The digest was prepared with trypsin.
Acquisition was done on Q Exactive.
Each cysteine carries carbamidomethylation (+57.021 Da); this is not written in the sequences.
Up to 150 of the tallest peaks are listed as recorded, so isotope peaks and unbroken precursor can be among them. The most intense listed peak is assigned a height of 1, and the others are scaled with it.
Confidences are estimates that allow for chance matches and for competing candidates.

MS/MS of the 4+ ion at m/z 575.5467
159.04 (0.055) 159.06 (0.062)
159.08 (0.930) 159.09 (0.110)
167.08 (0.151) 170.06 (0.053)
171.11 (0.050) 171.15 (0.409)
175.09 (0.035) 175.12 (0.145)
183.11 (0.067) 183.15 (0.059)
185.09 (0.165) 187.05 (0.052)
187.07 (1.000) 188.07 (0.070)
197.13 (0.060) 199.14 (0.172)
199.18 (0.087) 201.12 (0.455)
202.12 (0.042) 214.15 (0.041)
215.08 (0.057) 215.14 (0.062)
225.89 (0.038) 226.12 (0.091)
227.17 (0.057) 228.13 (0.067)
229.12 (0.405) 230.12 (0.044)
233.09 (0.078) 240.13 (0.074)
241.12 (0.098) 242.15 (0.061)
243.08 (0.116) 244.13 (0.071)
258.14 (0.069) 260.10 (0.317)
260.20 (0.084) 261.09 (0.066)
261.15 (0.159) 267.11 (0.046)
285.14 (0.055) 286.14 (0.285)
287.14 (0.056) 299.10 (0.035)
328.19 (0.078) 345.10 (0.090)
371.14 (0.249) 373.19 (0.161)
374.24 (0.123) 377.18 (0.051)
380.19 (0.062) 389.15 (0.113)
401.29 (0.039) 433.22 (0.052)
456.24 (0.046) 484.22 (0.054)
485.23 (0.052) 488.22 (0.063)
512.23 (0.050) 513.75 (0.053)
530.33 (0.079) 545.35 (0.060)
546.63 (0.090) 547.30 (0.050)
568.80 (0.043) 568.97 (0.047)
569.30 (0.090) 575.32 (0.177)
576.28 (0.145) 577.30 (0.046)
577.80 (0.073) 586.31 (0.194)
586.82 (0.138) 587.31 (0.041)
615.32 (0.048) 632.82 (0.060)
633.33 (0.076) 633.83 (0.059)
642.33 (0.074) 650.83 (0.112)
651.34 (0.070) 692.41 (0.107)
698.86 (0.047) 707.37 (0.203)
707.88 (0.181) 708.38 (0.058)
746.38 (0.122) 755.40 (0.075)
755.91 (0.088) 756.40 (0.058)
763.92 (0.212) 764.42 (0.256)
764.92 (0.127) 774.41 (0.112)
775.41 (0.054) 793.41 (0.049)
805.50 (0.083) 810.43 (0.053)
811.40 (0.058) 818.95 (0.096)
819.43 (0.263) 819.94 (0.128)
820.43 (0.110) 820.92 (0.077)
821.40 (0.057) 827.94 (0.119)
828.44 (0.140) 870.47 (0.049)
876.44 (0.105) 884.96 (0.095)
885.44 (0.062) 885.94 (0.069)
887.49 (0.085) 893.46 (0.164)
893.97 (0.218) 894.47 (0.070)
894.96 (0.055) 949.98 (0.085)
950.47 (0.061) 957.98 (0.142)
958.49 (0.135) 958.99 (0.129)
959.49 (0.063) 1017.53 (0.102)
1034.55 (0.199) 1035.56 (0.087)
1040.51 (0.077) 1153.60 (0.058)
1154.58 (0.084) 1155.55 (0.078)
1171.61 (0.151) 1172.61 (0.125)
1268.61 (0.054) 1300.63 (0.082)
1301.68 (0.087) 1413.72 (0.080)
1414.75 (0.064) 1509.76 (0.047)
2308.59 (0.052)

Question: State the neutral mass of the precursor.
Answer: The expression (m/z − 1.00728) × 4 evaluates to 2298.158 Da.

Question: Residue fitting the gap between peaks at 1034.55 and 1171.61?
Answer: Difference 137.06, in line with histidine (H) (residue mass 137.06).

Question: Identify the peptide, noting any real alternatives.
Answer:
  DAVVEMQLLEHFIREDLNK | 0.99

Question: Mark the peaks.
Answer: 187.07 = b2, 159.08 = a2, 201.12 = internal VE-CO, 171.15 = internal VV-CO, 229.12 = internal VE, 260.10 = internal MQ, 286.14 = b3, 819.43 = y13-NH3²⁺, 764.42 = y12²⁺ 13C, 371.14 = internal EMQ-H2O, 893.97 = y14²⁺ 13C, 763.92 = y12²⁺, 707.37 = y11²⁺, 1034.55 = y8, 586.31 = y9²⁺, 199.14 = internal VV, 893.46 = y14²⁺, 373.19 = internal MQL, 261.15 = y2, 1171.61 = y9, 957.98 = y15²⁺, 828.44 = y13²⁺ 13C, 586.82 = y9²⁺ 13C, 958.49 = y15²⁺ 13C, 958.99 = y15²⁺ 13C2, 819.94 = y13-NH3²⁺ 13C, 764.92 = y12²⁺ 13C2, 1172.61 = y9 13C, 374.24 = y3, 827.94 = y13²⁺, 243.08 = internal EM-H2O, 389.15 = internal EMQ, 650.83 = y10²⁺, 774.41 = y6, 820.43 = y13-NH3²⁺ 13C2, 1017.53 = y8-NH3, 818.95 = y13-H2O²⁺, 884.96 = y14-NH3²⁺, 755.91 = y12-NH3²⁺ 13C, 199.18 = internal LL-CO, 1035.56 = y8 13C, 887.49 = y7, 1154.58 = y9-NH3, 233.09 = internal EM-CO, 328.19 = internal VVE, 755.40 = y12-NH3²⁺, 577.80 = y9-NH3²⁺, 244.13 = y2-NH3, 188.07 = b2 13C, 651.34 = y10²⁺ 13C, 894.47 = y14²⁺ 13C2, 258.14 = a3, 228.13 = internal LN, 261.09 = internal EM, 959.49 = y15²⁺ 13C3, 488.22 = internal VEMQ, 242.15 = internal QL, 756.40 = y12-NH3²⁺ 13C2, 1153.60 = y9-H2O, 227.17 = internal LL, 287.14 = b3 13C, 775.41 = y6 13C, 171.11 = internal AV, 870.47 = y7-NH3, 698.86 = y11-NH3²⁺, 267.11 = internal EH, 577.30 = y9-H2O²⁺, 230.12 = internal VE 13C, 202.12 = internal VE-CO 13C, 214.15 = internal QL-CO, 587.31 = y9²⁺ 13C2

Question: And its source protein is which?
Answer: Glutamine--tRNA ligase (glnS, A0A0K2GIC4), residues 323 to 341.

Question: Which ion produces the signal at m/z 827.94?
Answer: The peak at m/z 827.94 comes from y13²⁺, that is, the last 13 residues (QLLEHFIREDLNK), charge 2+.